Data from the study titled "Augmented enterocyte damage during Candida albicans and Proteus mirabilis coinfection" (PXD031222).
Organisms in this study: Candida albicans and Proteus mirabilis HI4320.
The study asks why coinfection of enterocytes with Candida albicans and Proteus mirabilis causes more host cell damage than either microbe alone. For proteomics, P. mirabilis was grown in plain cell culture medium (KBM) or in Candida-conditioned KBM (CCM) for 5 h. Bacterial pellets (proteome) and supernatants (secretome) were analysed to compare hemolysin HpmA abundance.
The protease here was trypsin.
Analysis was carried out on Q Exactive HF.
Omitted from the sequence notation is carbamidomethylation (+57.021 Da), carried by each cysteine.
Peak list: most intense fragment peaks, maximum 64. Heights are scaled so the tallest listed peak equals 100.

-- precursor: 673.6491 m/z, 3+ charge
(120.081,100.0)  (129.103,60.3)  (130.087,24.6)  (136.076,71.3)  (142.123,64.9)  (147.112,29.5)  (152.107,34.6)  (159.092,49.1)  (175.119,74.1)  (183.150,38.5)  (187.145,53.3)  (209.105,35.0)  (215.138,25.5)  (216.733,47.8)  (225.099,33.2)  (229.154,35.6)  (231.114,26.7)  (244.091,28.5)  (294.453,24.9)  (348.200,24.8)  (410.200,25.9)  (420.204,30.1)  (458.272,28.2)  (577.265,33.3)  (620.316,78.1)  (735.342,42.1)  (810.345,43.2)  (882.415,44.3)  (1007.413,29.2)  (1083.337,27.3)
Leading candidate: HAPIM[Oxidation]DEVLDFDTVMNR
Conf.: 90%
Could also be: none found
Elemental formula: C86H135N23O29S2
Error: +0.9 ppm
Precursor neutral mass: 2017.925 Da
Order not fixed by the main ion series: H1-A2, P3-E7, V8-D10, T13-V14, M15-N16
Ions assigned:
Imm-F: 120.081
y1+: 175.119
b2+: 209.105
y3+: 420.204
y5+: 620.316
y6+: 735.342
b7+: 810.345
y7+: 882.415